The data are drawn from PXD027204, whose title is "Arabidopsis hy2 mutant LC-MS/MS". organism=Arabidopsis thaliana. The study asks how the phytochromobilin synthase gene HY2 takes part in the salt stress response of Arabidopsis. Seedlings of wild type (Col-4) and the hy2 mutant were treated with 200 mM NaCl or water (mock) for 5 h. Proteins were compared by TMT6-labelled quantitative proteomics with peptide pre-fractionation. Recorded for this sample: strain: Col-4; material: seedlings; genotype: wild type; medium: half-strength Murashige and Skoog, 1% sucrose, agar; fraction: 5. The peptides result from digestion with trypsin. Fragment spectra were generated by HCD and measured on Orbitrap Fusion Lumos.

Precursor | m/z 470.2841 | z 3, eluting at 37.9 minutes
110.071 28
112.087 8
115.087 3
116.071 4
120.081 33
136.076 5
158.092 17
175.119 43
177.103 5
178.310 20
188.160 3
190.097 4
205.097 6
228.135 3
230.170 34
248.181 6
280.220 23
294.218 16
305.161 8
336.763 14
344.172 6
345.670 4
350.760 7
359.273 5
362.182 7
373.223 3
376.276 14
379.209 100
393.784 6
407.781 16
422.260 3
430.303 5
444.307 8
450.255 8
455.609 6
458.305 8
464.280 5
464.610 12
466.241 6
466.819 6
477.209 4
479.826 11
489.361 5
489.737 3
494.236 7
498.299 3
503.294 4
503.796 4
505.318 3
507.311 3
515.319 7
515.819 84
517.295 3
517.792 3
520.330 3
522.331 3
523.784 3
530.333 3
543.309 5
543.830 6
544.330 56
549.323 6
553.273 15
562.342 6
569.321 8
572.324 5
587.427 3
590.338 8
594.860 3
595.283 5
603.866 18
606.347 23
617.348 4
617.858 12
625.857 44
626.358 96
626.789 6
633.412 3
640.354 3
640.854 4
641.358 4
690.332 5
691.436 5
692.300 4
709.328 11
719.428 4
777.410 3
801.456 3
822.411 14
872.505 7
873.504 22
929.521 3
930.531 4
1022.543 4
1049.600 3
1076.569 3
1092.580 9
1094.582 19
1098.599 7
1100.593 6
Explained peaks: {"y1": 175.119, "y3": 379.209, "y4": 494.236, "y5": 595.283, "y6": 709.328, "y7": 822.411, "b1": 587.427, "b1++": 294.218, "b2++": 350.760, "b3++": 407.781, "b4++": 458.305, "b5++": 515.819, "b6++": 544.330, "b7++": 617.858, "y1-NH3": 158.092, "y2-NH3": 305.161, "y3-NH3": 362.182, "y4-NH3": 477.209, "y6-NH3": 692.300, "b5-NH3++": 507.311, "parent-H2O+++": 464.280, "parent-NH3+++": 464.610, "GF-CO internal": 177.103, "GF internal": 205.097, "LN internal": 228.135, "imm(R-NH3)": 112.087, "imm(F)": 120.081, "cleaved tag": 230.170}
Proposed sequence: [TMT6plex]-K[TMT6plex]LNTDGFR
Posterior probability: 0.99
Error: +4.6 ppm
Matched intensity: 46%
Cleavages seen: 7 of 7
Precursor neutral mass: 1407.830 Da